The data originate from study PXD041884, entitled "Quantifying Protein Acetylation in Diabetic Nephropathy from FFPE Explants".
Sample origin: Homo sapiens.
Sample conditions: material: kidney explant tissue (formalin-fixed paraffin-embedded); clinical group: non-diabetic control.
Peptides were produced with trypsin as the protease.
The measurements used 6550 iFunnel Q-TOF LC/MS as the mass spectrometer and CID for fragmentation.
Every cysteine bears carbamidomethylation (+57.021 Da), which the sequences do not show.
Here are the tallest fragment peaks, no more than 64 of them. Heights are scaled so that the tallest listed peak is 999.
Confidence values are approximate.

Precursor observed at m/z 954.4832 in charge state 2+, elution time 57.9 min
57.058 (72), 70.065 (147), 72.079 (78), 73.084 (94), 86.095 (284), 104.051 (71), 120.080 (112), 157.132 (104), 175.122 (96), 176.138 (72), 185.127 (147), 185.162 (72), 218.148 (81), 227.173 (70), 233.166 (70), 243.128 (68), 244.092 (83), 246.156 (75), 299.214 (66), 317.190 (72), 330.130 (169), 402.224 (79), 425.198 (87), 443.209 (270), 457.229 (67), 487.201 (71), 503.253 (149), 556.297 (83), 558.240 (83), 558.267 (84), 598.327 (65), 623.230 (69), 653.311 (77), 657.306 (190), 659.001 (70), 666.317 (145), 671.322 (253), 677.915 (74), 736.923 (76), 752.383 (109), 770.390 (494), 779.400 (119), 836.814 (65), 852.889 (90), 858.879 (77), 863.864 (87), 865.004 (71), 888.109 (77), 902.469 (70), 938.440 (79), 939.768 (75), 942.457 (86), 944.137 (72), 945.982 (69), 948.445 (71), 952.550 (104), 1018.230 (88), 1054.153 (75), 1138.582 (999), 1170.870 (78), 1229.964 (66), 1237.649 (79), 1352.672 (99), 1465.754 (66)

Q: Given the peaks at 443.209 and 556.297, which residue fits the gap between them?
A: Peak-to-peak difference 113.088; matches leucine or isoleucine (L/I), residue mass 113.084.

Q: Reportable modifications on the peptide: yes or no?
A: Nope.

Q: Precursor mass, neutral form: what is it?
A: 1906.952 Da, from (m/z − 1.00728) × 2.

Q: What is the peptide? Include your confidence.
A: LAEELDVPVYLYGEAAR
Confidence in the match: 90%

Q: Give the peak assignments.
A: Imm-P (70.065), Imm-V (72.079), Imm-L/I (86.095), a2 (157.132), y1 (175.122), b2 (185.127), y2 (246.156), y3 (317.190), int AEE (330.130), b4-H2O (425.198), b4 (443.209), int ELDV (457.229), int EELD (487.201), y5 (503.253), b5 (556.297), b6-H2O (653.311), y6 (666.317), b6 (671.322), b7-H2O (752.383), b7 (770.390), y7 (779.400), y8 (942.457), prec-NH3 2+ (945.982), y10 (1138.582), y11 (1237.649), y12 (1352.672), y13 (1465.754)

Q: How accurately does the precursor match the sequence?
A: Error in ppm: -8.3 (calculated m/z 954.4911).

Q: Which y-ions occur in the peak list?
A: y1, y2, y3, y5, y6, y7, y8, y10, y11, y12 and y13.